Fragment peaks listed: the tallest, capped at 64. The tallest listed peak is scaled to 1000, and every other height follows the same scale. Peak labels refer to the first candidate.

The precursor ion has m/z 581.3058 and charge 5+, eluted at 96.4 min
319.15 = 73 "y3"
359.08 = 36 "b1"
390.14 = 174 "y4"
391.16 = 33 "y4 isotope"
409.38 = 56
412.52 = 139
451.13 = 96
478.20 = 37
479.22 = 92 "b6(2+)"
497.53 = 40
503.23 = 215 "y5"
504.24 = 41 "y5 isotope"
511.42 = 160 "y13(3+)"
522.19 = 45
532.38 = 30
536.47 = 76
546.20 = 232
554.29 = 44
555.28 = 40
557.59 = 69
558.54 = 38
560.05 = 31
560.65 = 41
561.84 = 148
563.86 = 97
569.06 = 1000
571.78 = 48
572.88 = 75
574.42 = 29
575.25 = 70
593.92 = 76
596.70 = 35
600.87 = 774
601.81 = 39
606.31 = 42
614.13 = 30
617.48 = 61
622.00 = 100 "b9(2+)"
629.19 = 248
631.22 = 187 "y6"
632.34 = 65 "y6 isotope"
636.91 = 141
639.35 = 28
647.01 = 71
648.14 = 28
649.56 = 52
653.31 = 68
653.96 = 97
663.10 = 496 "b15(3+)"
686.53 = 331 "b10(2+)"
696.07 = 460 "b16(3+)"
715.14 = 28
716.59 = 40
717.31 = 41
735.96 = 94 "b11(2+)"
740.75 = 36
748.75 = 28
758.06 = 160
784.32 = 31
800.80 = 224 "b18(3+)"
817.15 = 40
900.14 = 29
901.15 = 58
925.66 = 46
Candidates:
  (+229.16)-ELRDVDGVEEVHELHVWQLAGSR (prob. 0.99)
PTMs: a TMT 6/10/11-plex tag on the N-terminus; Calculated monoisotopic mass: 2901.4936 Da; Mass error: -0.3 ppm; Backbone bonds with an ion: 11 of 22; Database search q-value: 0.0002; From protein: Proton-coupled zinc antiporter SLC30A1 (Slc30a1, Q60738); Location: 354-376; Organism: Mus musculus; Observed mass: 2901.493 Da; Order not shown by the fragments: L2-D6, G7-E9, H12-H15, G21-R23

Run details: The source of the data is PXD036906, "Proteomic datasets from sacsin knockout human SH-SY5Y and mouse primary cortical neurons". Derived from Mus musculus. Enzymatic digestion was performed using trypsin. For these spectra the fragmentation method was CID. The fragment scans are low resolution (about ±0.5 m/z).